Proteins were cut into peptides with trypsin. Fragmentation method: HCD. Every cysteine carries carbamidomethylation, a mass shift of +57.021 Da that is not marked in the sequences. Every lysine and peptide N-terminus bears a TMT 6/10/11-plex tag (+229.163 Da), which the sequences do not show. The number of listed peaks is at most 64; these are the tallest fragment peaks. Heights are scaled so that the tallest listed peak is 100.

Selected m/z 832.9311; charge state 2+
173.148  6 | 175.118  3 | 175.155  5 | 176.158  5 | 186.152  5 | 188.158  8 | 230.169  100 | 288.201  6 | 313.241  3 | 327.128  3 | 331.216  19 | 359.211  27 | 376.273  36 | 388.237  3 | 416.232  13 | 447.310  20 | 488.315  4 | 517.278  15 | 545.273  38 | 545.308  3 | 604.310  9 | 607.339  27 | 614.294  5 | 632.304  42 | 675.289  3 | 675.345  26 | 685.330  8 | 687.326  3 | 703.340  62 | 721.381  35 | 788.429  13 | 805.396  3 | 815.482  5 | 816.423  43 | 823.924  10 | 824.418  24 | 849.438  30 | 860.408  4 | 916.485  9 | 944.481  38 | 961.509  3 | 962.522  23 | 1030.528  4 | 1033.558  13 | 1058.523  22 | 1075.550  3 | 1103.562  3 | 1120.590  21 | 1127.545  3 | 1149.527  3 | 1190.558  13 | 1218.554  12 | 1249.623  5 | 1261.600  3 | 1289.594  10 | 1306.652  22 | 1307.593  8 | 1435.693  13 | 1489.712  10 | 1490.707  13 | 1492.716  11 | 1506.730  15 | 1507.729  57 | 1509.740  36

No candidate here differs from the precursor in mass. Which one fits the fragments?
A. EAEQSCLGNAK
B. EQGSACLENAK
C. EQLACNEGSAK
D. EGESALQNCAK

Candidate D.

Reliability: 99%
Peak identities:
376.273	y1
447.310	y2
607.339	y3
721.381	y4
849.438	y5
962.522	y6
1033.558	y7
517.278	y7 2+
1120.590	y8
1249.623	y9
1306.652	y10
359.211	b1
416.232	b2
545.273	b3
632.304	b4
703.340	b5
816.423	b6
944.481	b7
1058.523	b8
1218.554	b9
1289.594	b10
1103.562	y8-NH3
614.294	b4-H2O
685.330	b5-H2O
331.216	a1
388.237	a2
604.310	a4
675.345	a5
788.429	a6
916.485	a7
1030.528	a8
1190.558	a9
1261.600	a10
823.924	parent-H2O 2+
824.418	parent-NH3 2+
230.169	cleaved tag